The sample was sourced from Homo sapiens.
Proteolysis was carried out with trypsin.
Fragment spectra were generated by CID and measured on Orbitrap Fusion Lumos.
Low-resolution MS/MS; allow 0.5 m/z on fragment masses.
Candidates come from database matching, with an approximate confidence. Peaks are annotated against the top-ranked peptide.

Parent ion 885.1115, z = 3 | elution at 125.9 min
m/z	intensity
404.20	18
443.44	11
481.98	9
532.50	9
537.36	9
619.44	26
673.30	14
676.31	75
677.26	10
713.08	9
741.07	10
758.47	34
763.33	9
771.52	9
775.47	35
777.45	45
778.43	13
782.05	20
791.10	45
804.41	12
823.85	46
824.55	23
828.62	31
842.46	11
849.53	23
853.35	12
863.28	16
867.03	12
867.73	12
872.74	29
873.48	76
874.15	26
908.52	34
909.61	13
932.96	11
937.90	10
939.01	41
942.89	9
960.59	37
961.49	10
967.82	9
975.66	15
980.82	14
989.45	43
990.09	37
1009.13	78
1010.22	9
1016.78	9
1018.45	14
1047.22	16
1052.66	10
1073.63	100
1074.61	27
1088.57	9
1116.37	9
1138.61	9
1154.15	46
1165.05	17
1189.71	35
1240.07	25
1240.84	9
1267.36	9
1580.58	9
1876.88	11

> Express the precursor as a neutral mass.
2652.313 Da, the result of (m/z minus 1.00728) times 3.

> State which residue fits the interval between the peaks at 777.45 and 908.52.
The residue mass of methionine (M) is 131.04, which matches the gap of 131.07.

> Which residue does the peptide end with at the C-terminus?
Arginine, symbol R.

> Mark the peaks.
404.20: y4, 619.44: y6 +SQ, 676.31: y7 +G, 777.45: y8 +T, 908.52: y9 +M, 1138.61: y11 +MV, 791.10: y15^2, 775.47: b5, 960.59: b7 +GQ, 1073.63: b8 +L, 537.36: b8^2, 758.47: b12^2, 823.85: b13^2 +M, 873.48: b14^2 +V, 1876.88: b15 +M, 939.01: b15^2, 1018.45: b17^2 +TG, 1154.15: b20^2 +SQG, 1189.71: b21^2 +A, 1240.07: b22^2 +T, 782.05: y15-18^2, 1009.13: b17-18^2, 1052.66: b18-18^2, 989.45: y19^2 or b16^2, 677.26: y7 13C, 778.43: y8 13C, 909.61: y9 13C, 961.49: b7 13C, 1074.61: b8 13C

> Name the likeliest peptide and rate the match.
(+229.16)-GELFVGQLPSEEMVMTGSQGATR
Probability correct: 99%

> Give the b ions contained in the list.
b5, b7, b8, b12, b13, b14, b15, b17, b20, b21 and b22.

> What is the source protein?
Nucleolar complex protein 4 homolog (NOC4L, Q9BVI4), residues 64 to 86.

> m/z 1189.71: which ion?
Identity of m/z 1189.71: b21^2 - the first 21 residues (GELFVGQLPSEEMVMTGSQGA), charge 2+.

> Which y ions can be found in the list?
y4, y6, y7, y8, y9, y11 and y15.